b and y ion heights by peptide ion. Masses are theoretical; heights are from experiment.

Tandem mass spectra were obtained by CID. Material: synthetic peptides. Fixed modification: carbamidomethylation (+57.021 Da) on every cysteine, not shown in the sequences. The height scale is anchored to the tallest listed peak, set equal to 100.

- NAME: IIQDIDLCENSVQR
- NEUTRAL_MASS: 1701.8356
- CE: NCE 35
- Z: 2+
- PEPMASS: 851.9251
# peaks
303.178 / 11 [y2]
355.234 / 6 [b3]
402.246 / 8 [y3]
470.261 / 22 [b4]
489.278 / 22 [y4]
560.756 / 1 [y9 2+]
583.345 / 23 [b5]
603.321 / 30 [y5]
698.372 / 25 [b6]
732.363 / 34 [y6]
738.841 / 67 [y12 2+]
795.383 / 7 [y13 2+]
811.456 / 33 [b7]
892.394 / 81 [y7]
971.487 / 17 [b8]
1005.478 / 37 [y8]
1100.529 / 15 [b9]
1120.505 / 100 [y9]
1214.572 / 14 [b10]
1233.589 / 17 [y10]
1301.604 / 10 [b11]
1348.616 / 25 [y11]
1400.673 / 9 [b12]
1476.675 / 6 [y12]
1528.731 / 10 [b13]

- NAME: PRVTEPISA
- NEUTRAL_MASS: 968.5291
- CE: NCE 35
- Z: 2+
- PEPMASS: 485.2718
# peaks
177.087 / 35 [y2]
254.161 / 1 [b2]
340.690 / 25 [b6 2+]
353.230 / 1 [b3]
387.224 / 25 [y4]
397.232 / 24 [b7 2+]
440.748 / 100 [b8 2+]
454.277 / 5 [b4]
516.266 / 2 [y5]
583.320 / 35 [b5]
680.373 / 7 [b6]
793.457 / 93 [b7]
880.489 / 1 [b8]

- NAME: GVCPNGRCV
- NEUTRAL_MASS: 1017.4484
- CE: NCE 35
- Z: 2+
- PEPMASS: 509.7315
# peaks
157.097 / 1 [b2]
278.117 / 2 [y2]
317.128 / 26 [b3]
351.671 / 1 [y6 2+]
431.687 / 100 [y7 2+]
434.218 / 2 [y3]
451.192 / 17 [b8 2+]
491.239 / 6 [y4]
528.224 / 1 [b5]
702.335 / 54 [y6]
741.346 / 2 [b7]
862.366 / 5 [y7]

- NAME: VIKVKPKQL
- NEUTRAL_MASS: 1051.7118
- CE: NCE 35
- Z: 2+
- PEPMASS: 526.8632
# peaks
213.160 / 11 [b2]
243.158 / 8 [y4 2+]
260.160 / 6 [y2]
284.713 / 5 [b5 2+]
341.255 / 15 [b3]
356.739 / 3 [y6 2+]
388.255 / 2 [y3]
397.287 / 13 [b7 2+]
420.787 / 100 [y7 2+]
440.323 / 43 [b4]
461.316 / 65 [b8 2+]
477.329 / 31 [y8 2+]
485.308 / 38 [y4]
568.418 / 11 [b5]
613.403 / 32 [y5]
665.471 / 4 [b6]
712.472 / 64 [y6]
793.566 / 22 [b7]
840.567 / 59 [y7]

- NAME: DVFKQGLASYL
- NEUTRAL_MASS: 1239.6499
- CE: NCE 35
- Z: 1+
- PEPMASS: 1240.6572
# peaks
362.171 / 4 [b3]
490.266 / 5 [b4]
618.325 / 31 [b5]
675.346 / 3 [b6]
751.398 / 13 [y7]
788.430 / 20 [b7]
859.467 / 44 [b8]
879.493 / 27 [y8]
946.499 / 42 [b9]
1026.562 / 26 [y9]
1109.563 / 100 [b10]
1125.630 / 28 [y10]

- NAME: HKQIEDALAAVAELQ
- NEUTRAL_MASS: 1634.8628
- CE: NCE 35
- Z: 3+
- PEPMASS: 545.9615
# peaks
460.240 / 28 [y4]
503.769 / 6 [b9 2+]
588.822 / 34 [b11 2+]
624.341 / 34 [b12 2+]
688.862 / 97 [b13 2+]
745.404 / 100 [b14 2+]

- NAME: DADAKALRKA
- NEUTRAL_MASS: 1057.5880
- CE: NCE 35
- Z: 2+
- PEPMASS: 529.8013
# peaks
187.071 / 10 [b2]
218.150 / 4 [y2]
302.098 / 18 [b3]
343.737 / 6 [y6 2+]
373.135 / 12 [b4]
374.251 / 11 [y3]
379.256 / 79 [y7 2+]
421.230 / 4 [b8 2+]
436.769 / 32 [y8 2+]
472.288 / 76 [y9 2+]
485.277 / 100 [b9 2+]
487.335 / 19 [y4]
501.230 / 3 [b5]
558.372 / 57 [y5]
572.267 / 5 [b6]
685.352 / 5 [b7]
686.467 / 24 [y6]
757.504 / 9 [y7]
841.453 / 9 [b8]
872.531 / 3 [y8]

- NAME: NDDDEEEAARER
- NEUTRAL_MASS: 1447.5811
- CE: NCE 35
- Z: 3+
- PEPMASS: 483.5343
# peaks
230.077 / 15 [b2]
230.635 / 6 [y3 2+]
266.154 / 4 [y4 2+]
301.672 / 11 [y5 2+]
345.104 / 2 [b3]
366.193 / 18 [y6 2+]
430.715 / 25 [y7 2+]
460.131 / 10 [b4]
495.236 / 23 [y8 2+]
552.749 / 25 [y9 2+]
589.174 / 1 [b5]
602.337 / 3 [y5]
610.263 / 100 [y10 2+]
667.776 / 50 [y11 2+]

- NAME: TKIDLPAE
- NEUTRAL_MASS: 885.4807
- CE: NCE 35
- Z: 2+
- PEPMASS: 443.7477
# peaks
148.060 / 13 [y1]
219.098 / 6 [y2]
230.150 / 15 [b2]
316.150 / 100 [y3]
334.703 / 5 [b6 2+]
343.234 / 7 [b3]
370.221 / 5 [b7 2+]
429.234 / 25 [y4]
458.261 / 19 [b4]
544.261 / 4 [y5]
571.345 / 95 [b5]
657.345 / 21 [y6]
668.398 / 9 [b6]
739.435 / 38 [b7]

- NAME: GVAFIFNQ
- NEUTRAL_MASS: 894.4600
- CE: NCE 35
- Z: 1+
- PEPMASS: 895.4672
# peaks
261.119 / 5 [y2]
375.203 / 16 [b4]
408.188 / 43 [y3]
488.287 / 61 [b5]
521.272 / 39 [y4]
635.355 / 100 [b6]
668.340 / 39 [y5]
739.377 / 43 [y6]
749.398 / 43 [b7]

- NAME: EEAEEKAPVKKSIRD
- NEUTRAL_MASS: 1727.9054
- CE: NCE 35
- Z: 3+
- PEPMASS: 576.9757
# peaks
259.092 / 2 [b2]
309.682 / 4 [y5 2+]
330.130 / 1 [b3]
373.730 / 3 [y6 2+]
471.790 / 3 [y8 2+]
490.262 / 8 [y4]
492.238 / 1 [b9 2+]
507.309 / 8 [y9 2+]
556.285 / 1 [b10 2+]
571.356 / 100 [y10 2+]
618.357 / 7 [y5]
620.333 / 2 [b11 2+]
635.878 / 16 [y11 2+]
700.399 / 6 [y12 2+]
735.917 / 21 [y13 2+]
746.452 / 2 [y6]

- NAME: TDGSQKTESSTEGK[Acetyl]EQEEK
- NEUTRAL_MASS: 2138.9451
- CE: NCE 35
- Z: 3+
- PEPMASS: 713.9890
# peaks
217.082 / 4 [b2]
274.103 / 1 [b3]
276.155 / 10 [y2]
361.135 / 1 [b4]
405.198 / 19 [y3]
416.706 / 4 [y6 2+]
445.217 / 19 [y7 2+]
467.709 / 5 [b9 2+]
489.194 / 5 [b5]
509.738 / 12 [y8 2+]
511.225 / 2 [b10 2+]
533.257 / 29 [y4]
560.262 / 17 [y9 2+]
561.749 / 10 [b11 2+]
603.778 / 11 [y10 2+]
617.289 / 47 [b6]
626.270 / 51 [b12 2+]
647.294 / 11 [y11 2+]
654.781 / 14 [b13 2+]
662.299 / 57 [y5]
718.337 / 2 [b7]
739.834 / 26 [b14 2+]
762.339 / 3 [y13 2+]
804.355 / 24 [b15 2+]
826.386 / 4 [y14 2+]
832.405 / 20 [y6]
847.379 / 10 [b8]
868.384 / 48 [b16 2+]
889.426 / 100 [y7]
890.416 / 35 [y15 2+]
932.906 / 37 [b17 2+]
934.411 / 27 [b9]
962.443 / 54 [y17 2+]
997.427 / 73 [b18 2+]
1018.469 / 33 [y8]
1019.956 / 4 [y18 2+]
1021.443 / 11 [b10]
1119.516 / 9 [y9]
1122.491 / 9 [b11]
1206.548 / 3 [y10]
1251.534 / 12 [b12]
1293.580 / 2 [y11]
1308.555 / 3 [b13]